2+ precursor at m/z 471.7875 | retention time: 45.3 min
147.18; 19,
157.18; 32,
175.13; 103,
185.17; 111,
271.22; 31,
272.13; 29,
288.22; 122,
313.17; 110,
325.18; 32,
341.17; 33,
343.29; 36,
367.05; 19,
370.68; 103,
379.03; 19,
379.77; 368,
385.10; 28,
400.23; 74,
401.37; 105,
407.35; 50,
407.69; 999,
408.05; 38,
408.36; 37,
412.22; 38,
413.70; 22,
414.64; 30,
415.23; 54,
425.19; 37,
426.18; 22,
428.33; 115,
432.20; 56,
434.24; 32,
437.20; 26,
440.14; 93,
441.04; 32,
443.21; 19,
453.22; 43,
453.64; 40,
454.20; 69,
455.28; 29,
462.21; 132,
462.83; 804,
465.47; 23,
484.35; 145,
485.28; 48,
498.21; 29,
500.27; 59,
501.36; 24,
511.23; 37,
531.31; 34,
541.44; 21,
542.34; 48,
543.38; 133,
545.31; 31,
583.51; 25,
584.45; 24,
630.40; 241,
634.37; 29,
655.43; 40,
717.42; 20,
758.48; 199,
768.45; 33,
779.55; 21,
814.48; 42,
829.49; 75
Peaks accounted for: 175.13 = y1, 288.22 = y2, 401.37 = y3, 543.38 = y5, 630.40 = y6, 758.48 = y7, 379.77 = y7++, 829.49 = y8, 185.17 = b2, 313.17 = b3, 400.23 = b4, 542.34 = b6, 655.43 = b7, 768.45 = b8, 271.22 = y2-NH3, 453.22 = b5-H2O, 454.20 = b5-NH3, 462.83 = p-H2O++
Proposed sequence: LAQSAAILR
Estimated probability: 0.99
Mods: none
Molecular formula: C41H75N13O12
Calculated monoisotopic mass: 941.5658 Da
Precursor error: -5.7 ppm
Source protein: Glutathione transferase (AB1Y20_008633, A0AB34IUG0)
Protein positions: 77-85
Neutral mass: 941.560 Da

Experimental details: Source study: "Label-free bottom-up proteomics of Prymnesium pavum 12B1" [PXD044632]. The sample is from Prymnesium parvum. The sample: strain: 12B1; material: lyophilized cell pellet; extract: tryptic peptides (urea/SDS lysate). Protein digestion was performed with trypsin. MS/MS on Orbitrap Fusion, fragmentation by CID. Fragments were measured at unit resolution, so match them within 0.5 m/z.